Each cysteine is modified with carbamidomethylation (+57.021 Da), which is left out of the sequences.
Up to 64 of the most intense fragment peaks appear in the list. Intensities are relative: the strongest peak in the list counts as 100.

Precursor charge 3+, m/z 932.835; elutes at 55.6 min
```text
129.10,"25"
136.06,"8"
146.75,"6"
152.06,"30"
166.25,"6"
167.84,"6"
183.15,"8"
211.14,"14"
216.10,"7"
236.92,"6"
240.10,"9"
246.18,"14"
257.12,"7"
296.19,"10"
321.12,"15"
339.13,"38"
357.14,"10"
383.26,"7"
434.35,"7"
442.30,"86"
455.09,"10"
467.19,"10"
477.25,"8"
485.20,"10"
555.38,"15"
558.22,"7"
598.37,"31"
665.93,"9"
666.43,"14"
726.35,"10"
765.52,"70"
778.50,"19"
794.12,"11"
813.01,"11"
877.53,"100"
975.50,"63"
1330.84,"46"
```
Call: EGSTQQLQTTS[Phospho]PKPLVQQPILPVVK 75%
Precursor neutral mass: 2795.483 Da
Fragment annotation:
mz,ion
246.18,y2+
442.30,y4+
555.38,y5+
765.52,y7+
383.26,y7++
1330.84,y12+
665.93,y12++
778.50,y14++
129.10,y1-H2O+
813.01,y15-H3PO4++
357.14,b4-H2O+
485.20,b5-H2O+
726.35,b7-H2O+
183.15,internal PL-CO
211.14,internal PL
257.12,internal QQ
296.19,internal PVV

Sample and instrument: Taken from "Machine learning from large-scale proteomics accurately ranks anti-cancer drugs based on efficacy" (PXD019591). Organism: Homo sapiens. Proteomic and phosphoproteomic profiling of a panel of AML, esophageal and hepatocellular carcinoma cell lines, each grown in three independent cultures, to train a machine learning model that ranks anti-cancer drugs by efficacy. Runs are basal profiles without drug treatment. Cleaved with trypsin. Acquired on Q Exactive Plus.